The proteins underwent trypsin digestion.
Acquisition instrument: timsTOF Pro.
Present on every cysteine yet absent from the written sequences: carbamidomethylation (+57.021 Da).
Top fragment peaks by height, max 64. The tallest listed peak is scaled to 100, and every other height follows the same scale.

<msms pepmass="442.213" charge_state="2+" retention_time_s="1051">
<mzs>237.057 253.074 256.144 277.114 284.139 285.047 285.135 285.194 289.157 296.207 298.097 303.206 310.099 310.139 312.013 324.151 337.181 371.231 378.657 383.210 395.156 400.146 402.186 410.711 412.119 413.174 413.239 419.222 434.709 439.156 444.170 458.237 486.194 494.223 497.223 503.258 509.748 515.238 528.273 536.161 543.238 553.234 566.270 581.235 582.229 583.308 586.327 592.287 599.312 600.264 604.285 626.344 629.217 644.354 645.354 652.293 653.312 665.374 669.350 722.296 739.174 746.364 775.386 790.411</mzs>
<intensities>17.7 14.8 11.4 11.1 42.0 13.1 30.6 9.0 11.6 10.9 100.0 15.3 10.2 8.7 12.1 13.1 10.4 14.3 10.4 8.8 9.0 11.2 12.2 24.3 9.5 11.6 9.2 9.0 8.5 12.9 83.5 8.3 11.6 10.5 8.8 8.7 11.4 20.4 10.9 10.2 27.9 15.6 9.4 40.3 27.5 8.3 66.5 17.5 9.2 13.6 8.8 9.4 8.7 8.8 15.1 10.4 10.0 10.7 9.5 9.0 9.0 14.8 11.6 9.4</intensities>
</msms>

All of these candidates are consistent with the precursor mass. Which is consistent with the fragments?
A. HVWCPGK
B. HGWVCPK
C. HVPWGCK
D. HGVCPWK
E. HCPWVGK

E, peptide HCPWVGK. Matched b and y fragment ions: 2 for A, 2 for B, 2 for C, 1 for D and 6 for E.

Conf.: probable, 90%
Assignments: b2 at 298.097, int CPW at 444.170, y5 at 586.327, b4 at 581.235, int CPWV at 543.238, a4 at 553.234, y3 at 303.206, y6 at 746.364, y3-H2O at 285.194, b3 at 395.156, int PWV at 383.210